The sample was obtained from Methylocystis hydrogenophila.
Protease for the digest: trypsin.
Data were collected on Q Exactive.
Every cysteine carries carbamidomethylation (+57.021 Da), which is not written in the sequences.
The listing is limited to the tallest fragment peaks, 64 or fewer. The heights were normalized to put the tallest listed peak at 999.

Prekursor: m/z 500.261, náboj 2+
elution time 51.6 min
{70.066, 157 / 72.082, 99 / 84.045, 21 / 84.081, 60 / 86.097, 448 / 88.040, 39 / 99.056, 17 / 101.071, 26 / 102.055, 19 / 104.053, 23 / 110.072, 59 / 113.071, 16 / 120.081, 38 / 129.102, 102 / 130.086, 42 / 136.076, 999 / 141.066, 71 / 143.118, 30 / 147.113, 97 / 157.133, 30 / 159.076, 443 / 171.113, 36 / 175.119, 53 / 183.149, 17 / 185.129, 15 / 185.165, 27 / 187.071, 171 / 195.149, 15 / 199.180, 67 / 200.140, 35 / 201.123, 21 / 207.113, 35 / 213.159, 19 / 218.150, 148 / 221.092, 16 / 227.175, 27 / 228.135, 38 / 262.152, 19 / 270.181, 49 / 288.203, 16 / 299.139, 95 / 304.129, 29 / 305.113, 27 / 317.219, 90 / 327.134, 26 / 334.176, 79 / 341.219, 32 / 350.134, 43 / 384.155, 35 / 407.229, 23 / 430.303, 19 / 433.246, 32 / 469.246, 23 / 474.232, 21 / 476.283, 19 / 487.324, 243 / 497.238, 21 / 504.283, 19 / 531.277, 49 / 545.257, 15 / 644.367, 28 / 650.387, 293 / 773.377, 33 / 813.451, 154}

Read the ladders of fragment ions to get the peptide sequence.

The precursor is at m/z 500.261, its charge is 2+, and its neutral mass is 998.507 Da.

The y ladder begins at 19.018 (water plus a proton) and is read from the C-terminus:
y1 147.113: +128.095 = K
y2 218.150: +71.037 = A
y3 317.219: +99.069 = V
y4 430.303: +113.084 = L/I
y5 487.324: +57.021 = G
y6 650.387: +163.063 = Y
y7 813.451: +163.064 = Y
Spacing between the final y ion and MH+: 186.06 = perhaps W, or A + D, or E + G (order unknown)

Starting from a proton (1.007), the b series reads from the N-terminus:
b(n) 187.071: +186.064 = perhaps W, or A + D, or E + G (order unknown)
b(n) 350.134: +163.063 = Y

Result: [186.064 Da]YYGLVAK, incomplete where a mass is shown. Each L may be isoleucine.

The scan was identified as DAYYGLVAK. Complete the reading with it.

Gap 186.064 -> DA (186.064)
Total: 998.507 Da calculated, 998.507 Da from the precursor.

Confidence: 99%
Fragment annotation: 72.082 [V immonium], 84.081 [K-NH3 immonium], 86.097 [L/I immonium], 88.040 [a1+], 129.102 [y1-H2O+], 130.086 [y1-NH3+], 136.076 [Y immonium], 143.118 [GL-CO internal], 147.113 [y1+], 159.076 [a2+], 171.113 [GL internal], 185.165 [LV-CO internal], 187.071 [b2+], 200.140 [y2-H2O+], 201.123 [y2-NH3+], 213.159 [LV internal], 218.150 [y2+], 221.092 [YG internal], 270.181 [GLV internal], 299.139 [YY-CO internal], 317.219 [y3+], 327.134 [YY internal], 334.176 [YGL internal], 341.219 [GLVA internal], 350.134 [b3+], 384.155 [YYG internal], 407.229 [y7++], 430.303 [y4+], 433.246 [YGLV internal], 487.324 [y5+], 497.238 [YYGL internal], 650.387 [y6+], 813.451 [y7+]